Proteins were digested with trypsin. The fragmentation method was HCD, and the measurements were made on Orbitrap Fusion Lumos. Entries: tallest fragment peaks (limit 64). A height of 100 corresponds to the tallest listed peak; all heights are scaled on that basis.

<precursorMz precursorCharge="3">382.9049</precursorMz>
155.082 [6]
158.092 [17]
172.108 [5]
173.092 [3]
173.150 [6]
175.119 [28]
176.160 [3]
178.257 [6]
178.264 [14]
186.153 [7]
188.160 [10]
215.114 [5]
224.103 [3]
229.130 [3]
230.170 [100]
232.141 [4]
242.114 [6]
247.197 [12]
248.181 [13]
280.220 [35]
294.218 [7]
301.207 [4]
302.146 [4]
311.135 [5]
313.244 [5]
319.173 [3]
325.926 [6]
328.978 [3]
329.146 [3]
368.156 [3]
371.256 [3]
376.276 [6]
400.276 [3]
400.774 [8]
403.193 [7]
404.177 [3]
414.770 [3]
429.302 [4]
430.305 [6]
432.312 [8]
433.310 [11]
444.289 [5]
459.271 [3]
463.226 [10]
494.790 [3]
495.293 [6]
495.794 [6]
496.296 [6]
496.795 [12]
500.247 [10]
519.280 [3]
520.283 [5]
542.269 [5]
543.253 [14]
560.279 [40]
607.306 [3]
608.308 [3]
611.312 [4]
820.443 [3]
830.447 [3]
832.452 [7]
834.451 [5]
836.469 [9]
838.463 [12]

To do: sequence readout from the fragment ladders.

Precursor m/z 382.9049 at 3+ works out to 1145.693 Da neutral mass.

y-ion ladder, read starting at the C-terminus, from H2O plus a proton (19.018):
y1 175.119: +156.101 = R
y2 232.141: +57.022 = G
y3 319.173: +87.032 = S
y5 463.226: +144.053 = a gap that fits G + S (order open)
y6 560.279: +97.053 = P
Remaining mass between the last y ion and MH+: 586.42 = K(+229.16) with the terminal +229.16

So far the sequence reads [TMT6plex]-K[TMT6plex]P[144.053]SGR, with masses in place of the unread parts.

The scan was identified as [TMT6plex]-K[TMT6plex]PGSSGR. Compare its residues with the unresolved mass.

GS accounts for the 144.053 gap (calc. 144.053).
Peptide mass: 1145.692 Da (calculated).

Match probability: 0.99
Labelled peaks: {"y(5)+++": 155.082, "y(1)-NH3": 158.092, "y(1)": 175.119, "y(2)-NH3": 215.114, "int. PGS-H2O": 224.103, "tag ion": 230.170, "y(2)": 232.141, "int. PGS": 242.114, "b(1)++": 294.218, "y(3)-NH3": 302.146, "y(3)": 319.173, "int. PGSS": 329.146, "b(3)++": 371.256, "b(4)++": 414.770, "y(5)": 463.226, "y(6)-H2O": 542.269, "y(6)-NH3": 543.253, "y(6)": 560.279}